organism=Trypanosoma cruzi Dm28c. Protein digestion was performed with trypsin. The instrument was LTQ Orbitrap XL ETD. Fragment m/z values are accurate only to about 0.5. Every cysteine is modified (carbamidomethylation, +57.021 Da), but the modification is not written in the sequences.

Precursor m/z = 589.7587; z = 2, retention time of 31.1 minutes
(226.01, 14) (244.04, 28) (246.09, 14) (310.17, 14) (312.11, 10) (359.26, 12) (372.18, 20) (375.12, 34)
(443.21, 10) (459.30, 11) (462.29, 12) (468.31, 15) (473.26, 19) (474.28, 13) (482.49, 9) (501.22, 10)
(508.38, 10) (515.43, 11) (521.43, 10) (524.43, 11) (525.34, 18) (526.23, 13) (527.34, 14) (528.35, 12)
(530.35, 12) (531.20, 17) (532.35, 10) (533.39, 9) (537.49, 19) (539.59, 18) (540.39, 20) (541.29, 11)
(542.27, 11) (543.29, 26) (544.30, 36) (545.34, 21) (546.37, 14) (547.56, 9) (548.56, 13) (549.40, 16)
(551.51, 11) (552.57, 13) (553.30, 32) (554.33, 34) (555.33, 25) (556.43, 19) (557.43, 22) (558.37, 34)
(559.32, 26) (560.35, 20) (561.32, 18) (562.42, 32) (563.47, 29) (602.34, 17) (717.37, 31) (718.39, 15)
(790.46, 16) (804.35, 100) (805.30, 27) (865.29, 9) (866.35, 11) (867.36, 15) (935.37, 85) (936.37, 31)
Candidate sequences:
#1 NEMSDENIAR (0.99)
Modified residues: none
Chemical formula: C45H75N15O20S
Error: -0.4 ppm
Cleavages seen: 7 of 9
Source protein: Eukaryotic translation initiation factor 3 subunit a (TCDM_08229, V5D8P7)
Position in protein: 406-415
Measured neutral mass: 1177.503 Da
Matched peaks:
| m/z | ion |
|---|---|
| 226.01 | b_2-H2O |
| 244.04 | b_2 |
| 246.09 | y_2 |
| 359.26 | y_3 |
| 375.12 | b_3 |
| 462.29 | b_4 |
| 468.31 | y_8(2+) |
| 473.26 | y_4 |
| 602.34 | y_5 |
| 717.37 | y_6 |
| 718.39 | y_6 isotope |
| 804.35 | y_7 |
| 805.30 | y_7 isotope |
| 935.37 | y_8 |
| 936.37 | y_8 isotope |